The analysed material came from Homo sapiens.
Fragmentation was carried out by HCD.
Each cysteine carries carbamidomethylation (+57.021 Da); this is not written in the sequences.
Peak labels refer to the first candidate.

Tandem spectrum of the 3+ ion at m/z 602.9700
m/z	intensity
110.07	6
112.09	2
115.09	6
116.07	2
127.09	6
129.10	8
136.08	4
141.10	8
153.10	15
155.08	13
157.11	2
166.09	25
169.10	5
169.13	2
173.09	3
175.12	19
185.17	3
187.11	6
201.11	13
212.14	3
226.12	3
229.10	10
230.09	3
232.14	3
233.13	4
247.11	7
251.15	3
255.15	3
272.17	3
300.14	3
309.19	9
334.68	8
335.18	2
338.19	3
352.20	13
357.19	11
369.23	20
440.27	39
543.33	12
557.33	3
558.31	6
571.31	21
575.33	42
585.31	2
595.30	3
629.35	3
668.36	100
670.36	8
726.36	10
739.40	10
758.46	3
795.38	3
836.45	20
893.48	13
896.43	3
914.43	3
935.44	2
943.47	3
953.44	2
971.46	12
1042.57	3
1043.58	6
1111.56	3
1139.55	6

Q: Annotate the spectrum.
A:
175.12  y1 +R
272.17  y2 +P
369.23  y3 +P
440.27  y4 +A
571.31  y5 +M
668.36  y6 +P
334.68  y6(2+)
739.40  y7 +A
836.45  y8 +P
893.48  y9 +G
357.19  b3 +AER
726.36  b7
914.43  b9 +ST
971.46  b10 +G
1139.55  b12 +PA
157.11  y1-H2O
255.15  y2-NH3
352.20  y3-NH3
795.38  b8-H2O
896.43  b9-H2O
173.09  a2
943.47  a10
1111.56  a12
127.09  int(PG-CO)
141.10  int(PA-CO)
155.08  int(PG)
169.10  int(PA)
201.11  int(PM-CO)
226.12  int(GPA)
229.10  int(PM)
300.14  int(APM)
112.09  R-NH3 immonium

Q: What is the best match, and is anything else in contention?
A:
1. AERPGTNSTGPAPMAPPR (confidence 99%)

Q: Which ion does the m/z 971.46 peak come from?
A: m/z 971.46 = b10; the first 10 residues (AERPGTNSTG), charge 1+.